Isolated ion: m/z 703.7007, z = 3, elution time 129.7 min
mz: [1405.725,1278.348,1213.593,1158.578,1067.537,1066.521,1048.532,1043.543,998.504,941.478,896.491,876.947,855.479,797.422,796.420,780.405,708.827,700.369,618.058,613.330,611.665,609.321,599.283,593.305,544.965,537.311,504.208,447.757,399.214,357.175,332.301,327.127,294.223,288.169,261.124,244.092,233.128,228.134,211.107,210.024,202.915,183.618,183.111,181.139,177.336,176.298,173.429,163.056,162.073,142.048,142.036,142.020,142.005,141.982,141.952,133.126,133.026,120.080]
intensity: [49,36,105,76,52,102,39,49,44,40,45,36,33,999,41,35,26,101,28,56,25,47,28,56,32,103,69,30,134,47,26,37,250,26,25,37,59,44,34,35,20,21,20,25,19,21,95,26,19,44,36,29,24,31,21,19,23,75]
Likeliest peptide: INETFVDK[Label:2H(4)]DFVPYQDIR[Label:13C(6)] - very strong, 99%
Modifications: a SILAC label on K8 and a heavy SILAC label on R17; Molecular formula: C90[13C]6H139[2H]4N23O30; Error: -1.0 ppm; Explained intensity: 71%; Cleavages seen: 12 of 16; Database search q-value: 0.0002; Precursor neutral mass: 2108.080 Da; Residues the ladder does not order: T4-V6, D7-K8, Q14-D15
Identified fragments: 120.080: imm. F | 181.139: y1 | 211.107: b2-NH3 | 228.134: b2 | 233.128: PY-CO internal | 244.092: NE internal | 261.124: PY internal | 294.223: y2 | 357.175: b3 | 399.214: y6²⁺ | 504.208: PYQD internal | 537.311: y4 | 700.369: y5 | 780.405: y6-NH3 | 797.422: y6 | 876.947: y14²⁺ | 896.491: y7 | 941.478: y15²⁺ | 998.504: y16²⁺ | 1043.543: y8 | 1048.532: b9-H2O | 1066.521: b9 | 1158.578: y9 | 1213.593: b10 | 1405.725: y11

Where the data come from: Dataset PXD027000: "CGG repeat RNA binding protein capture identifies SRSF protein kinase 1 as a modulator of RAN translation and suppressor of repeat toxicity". Derived from Homo sapiens. The study captures proteins bound to CGG repeat RNA inside cells to find regulators of repeat-associated non-AUG (RAN) translation in FXTAS. HEK293T cells were SILAC-labelled, with light cells expressing a PP7-tagged AUG-nLuc control RNA, medium cells a CGG100 repeat RNA and heavy cells a GGGGCC70 repeat RNA. Tagged RNAs were pulled down via FLAG-tagged PP7 coat protein under basal conditions or after thapsigargin-induced stress, in two independent experiments. Sample details: strain: HEK293T; material: cells; extract: FLAG pull-down of PP7-tagged RNA. Protease for the digest: trypsin. Instrument: Orbitrap Fusion (fragmentation by HCD).